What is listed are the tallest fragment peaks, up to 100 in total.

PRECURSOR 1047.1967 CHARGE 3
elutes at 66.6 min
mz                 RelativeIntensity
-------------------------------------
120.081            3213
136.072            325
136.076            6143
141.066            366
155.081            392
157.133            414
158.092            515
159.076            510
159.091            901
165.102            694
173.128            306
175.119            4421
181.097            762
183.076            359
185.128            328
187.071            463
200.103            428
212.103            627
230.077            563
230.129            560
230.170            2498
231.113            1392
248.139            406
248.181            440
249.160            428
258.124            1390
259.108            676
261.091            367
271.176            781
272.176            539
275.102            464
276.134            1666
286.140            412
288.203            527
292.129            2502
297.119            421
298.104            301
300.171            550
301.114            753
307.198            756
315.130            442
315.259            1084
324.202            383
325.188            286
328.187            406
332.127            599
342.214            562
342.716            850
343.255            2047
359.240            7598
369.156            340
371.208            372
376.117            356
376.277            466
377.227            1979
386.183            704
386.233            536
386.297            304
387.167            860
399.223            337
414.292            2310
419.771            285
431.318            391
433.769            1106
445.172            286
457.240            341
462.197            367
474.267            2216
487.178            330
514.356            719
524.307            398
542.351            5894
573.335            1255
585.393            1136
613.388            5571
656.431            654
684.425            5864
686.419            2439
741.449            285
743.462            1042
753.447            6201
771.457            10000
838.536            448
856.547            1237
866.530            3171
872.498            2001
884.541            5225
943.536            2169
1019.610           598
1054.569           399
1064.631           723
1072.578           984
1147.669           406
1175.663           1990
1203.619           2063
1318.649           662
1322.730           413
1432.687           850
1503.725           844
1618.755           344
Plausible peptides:
1) [TMT6plex]-LAQAASLYQFQADANDMEAWLVDALR | almost certain, 99%
Calculated monoisotopic mass: 3138.5647 Da
Precursor mass error: +1.1 ppm
Share of listed intensity explained: 86%
Cleavages seen: 23 of 25
Protein: Spectrin beta chain, non-erythrocytic 2 (Sptbn2, Q9QWN8)
Residues the ladder does not order: Y8-Q9, Q11-A12
Peak assignments: 771.457 (b6), 359.240 (y3), 753.447 (b6-H2O), 136.076 (Imm-Y), 542.351 (b3), 684.425 (b5), 613.388 (b4), 884.541 (b7), 175.119 (y1), 120.081 (Imm-F), 866.530 (b7-H2O), 292.129 (int YQ), 230.170 (intact tag), 686.419 (y6), 414.292 (b2), 474.267 (y4), 943.536 (y8), 1203.619 (y10), 343.255 (b1), 872.498 (y7), 1175.663 (b9), 276.134 (int QF), 258.124 (int AW), 573.335 (y5), 856.547 (a7), 585.393 (a4), 315.259 (a1), 743.462 (a6), 1072.578 (y9), 159.091 (Imm-W), 387.167 (int EAW), 1432.687 (y12), 1503.725 (y13), 271.176 (y2-NH3), 301.114 (int DAN), 514.356 (a3), 1318.649 (y11), 656.431 (a5), 332.127 (int MEA), 230.077 (int ND), 342.214 (y3-NH3), 230.129 (int AW-CO), 300.171 (int WL), 272.176 (int WL-CO), 288.203 (y2), 158.092 (y1-NH3), 159.076 (int AS), 187.071 (int AD), 315.130 (int QAD), 200.103 (int AQ), 157.133 (int AL-CO), 1322.730 (b10), 286.140 (int VDA), 248.139 (int QF-CO), 328.187 (int LVD), 1147.669 (a9), 1054.569 (y9-H2O), 371.208 (int AWL), 261.091 (int ME), 462.197 (int FQAD), 141.066 (int AS-H2O), 376.117 (int DME), 1618.755 (y14), 457.240 (y4-NH3), 369.156 (int EAW-H2O), 399.223 (int LVDA), 185.128 (int AL), 386.297 (a2)

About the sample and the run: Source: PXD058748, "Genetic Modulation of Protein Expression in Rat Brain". The sample was sourced from Rattus norvegicus. enzyme=trypsin. How were the spectra acquired? On Orbitrap Fusion, using HCD.